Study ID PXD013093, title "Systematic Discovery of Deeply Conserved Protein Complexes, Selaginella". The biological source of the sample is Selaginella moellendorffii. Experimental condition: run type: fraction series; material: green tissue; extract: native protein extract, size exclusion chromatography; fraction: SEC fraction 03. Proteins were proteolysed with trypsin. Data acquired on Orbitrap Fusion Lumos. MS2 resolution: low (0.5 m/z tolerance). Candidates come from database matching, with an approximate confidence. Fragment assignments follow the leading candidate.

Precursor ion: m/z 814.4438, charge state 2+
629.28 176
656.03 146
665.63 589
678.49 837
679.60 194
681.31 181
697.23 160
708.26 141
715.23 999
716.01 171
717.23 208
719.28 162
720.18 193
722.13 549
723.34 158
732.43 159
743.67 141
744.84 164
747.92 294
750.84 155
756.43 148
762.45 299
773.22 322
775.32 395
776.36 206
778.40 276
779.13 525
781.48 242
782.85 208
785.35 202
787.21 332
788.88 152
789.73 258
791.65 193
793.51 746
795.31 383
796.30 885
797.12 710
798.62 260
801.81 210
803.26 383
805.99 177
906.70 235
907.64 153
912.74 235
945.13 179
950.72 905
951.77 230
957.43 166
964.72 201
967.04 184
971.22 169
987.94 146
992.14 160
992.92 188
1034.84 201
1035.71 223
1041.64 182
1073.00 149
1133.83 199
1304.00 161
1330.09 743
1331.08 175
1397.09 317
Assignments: 678.49 [y6]; 793.51 [y7]; 906.70 [y8]; 1034.84 [y9]; 1133.83 [y10]; 1330.09 [y12]; 665.63 [y12^2]; 722.13 [y13^2]; 950.72 [b9]; 1397.09 [b13]; 679.60 [y6 13C]; 907.64 [y8 13C]; 951.77 [b9 13C]; 1331.08 [y12 13C]
Best candidate: GKLPVVQIDPSFDGR
How sure: 0.99
Runners-up: none found
PTMs: none
Formula: C73H118N20O22
Theoretical neutral mass: 1626.8730 Da
Mass error: +0.1 ppm
Bonds covered: 8 of 14
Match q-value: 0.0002
Order not fixed by the main ion series: G1-K2, P4-V5, P10-D13, G14-R15